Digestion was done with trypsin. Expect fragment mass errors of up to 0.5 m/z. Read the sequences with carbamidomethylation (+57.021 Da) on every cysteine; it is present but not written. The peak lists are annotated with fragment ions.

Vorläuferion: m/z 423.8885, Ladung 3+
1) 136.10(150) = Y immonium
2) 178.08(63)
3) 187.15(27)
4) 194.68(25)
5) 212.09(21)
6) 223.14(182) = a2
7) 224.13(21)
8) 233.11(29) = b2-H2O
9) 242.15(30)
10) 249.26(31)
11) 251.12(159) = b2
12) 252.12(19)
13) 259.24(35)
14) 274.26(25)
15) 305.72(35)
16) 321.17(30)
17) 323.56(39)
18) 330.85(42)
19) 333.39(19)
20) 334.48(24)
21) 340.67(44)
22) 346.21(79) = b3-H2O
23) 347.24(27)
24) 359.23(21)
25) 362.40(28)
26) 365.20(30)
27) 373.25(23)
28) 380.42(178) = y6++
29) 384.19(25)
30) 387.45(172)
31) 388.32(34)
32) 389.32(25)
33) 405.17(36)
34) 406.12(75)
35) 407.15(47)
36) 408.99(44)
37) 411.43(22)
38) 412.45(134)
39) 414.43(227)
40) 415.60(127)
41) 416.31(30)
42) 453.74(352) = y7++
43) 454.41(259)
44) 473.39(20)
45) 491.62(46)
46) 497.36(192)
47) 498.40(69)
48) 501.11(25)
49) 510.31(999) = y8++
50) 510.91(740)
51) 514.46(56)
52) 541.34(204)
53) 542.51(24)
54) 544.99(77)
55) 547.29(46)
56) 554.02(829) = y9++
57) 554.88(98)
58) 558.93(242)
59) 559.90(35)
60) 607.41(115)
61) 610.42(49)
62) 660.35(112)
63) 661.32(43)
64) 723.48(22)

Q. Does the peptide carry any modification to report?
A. No, none.

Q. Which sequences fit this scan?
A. YSLFLEEGRR [99%]

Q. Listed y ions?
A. y6, y7, y8 and y9.

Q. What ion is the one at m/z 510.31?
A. What appears at m/z 510.31 is y8++, namely the last 8 residues (LFLEEGRR), charge 2+.